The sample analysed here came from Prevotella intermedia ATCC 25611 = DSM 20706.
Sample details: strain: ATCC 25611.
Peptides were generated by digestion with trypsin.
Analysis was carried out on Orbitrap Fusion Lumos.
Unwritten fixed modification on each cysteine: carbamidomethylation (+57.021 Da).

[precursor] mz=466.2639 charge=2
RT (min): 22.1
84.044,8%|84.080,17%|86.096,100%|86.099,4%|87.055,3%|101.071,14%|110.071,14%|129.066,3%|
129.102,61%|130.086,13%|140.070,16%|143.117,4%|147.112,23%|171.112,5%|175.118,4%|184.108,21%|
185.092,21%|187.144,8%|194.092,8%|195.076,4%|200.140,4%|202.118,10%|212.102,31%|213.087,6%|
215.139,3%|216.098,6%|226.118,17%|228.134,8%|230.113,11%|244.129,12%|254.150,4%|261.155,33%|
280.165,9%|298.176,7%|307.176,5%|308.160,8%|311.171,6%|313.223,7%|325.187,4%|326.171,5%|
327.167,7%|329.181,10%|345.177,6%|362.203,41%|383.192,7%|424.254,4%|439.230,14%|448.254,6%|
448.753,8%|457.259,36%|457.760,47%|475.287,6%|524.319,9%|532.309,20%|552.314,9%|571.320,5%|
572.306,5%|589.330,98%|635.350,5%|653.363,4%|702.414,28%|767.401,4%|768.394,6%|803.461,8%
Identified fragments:
- Q-NH3 immonium, 84.04
- K-NH3 immonium, 84.08
- L/I immonium, 86.10
- N immonium, 87.06
- a(1), 101.07
- y(1)-H2O, 129.10
- y(1)-NH3, 130.09
- internal IG-CO, 143.12
- y(1), 147.11
- internal IG, 171.11
- internal TI-CO, 187.14
- a(2), 202.12
- b(2)-H2O, 212.10
- b(2)-NH3, 213.09
- internal TI, 215.14
- internal TN, 216.10
- internal IGG, 228.13
- b(2), 230.11
- y(2)-NH3, 244.13
- y(2), 261.16
- internal ITN-H2O, 311.17
- b(3)-H2O, 325.19
- b(3)-NH3, 326.17
- internal ITN, 329.18
- y(3)-NH3, 345.18
- y(3), 362.20
- b(4)-NH3, 383.19
- b(5)-H2O, 439.23
- parent-H2O^2, 457.26
- y(4), 475.29
- y(5), 532.31
- b(6)-H2O, 552.31
- y(6)-H2O, 571.32
- y(6)-NH3, 572.31
- y(6), 589.33
- b(7)-H2O, 653.36
- y(7), 702.41
- b(8)-H2O, 767.40
- b(8)-NH3, 768.39
- y(8), 803.46
Ranking:
#1 QTIGGITNK: very strong
Elemental formula: C39H70N12O14
Calculated mass: 930.5134 Da
Explained intensity: 74%
Bond coverage: 8 of 8
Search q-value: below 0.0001
Organism: Prevotella intermedia
Observed mass: 930.513 Da
Order taken from the database: none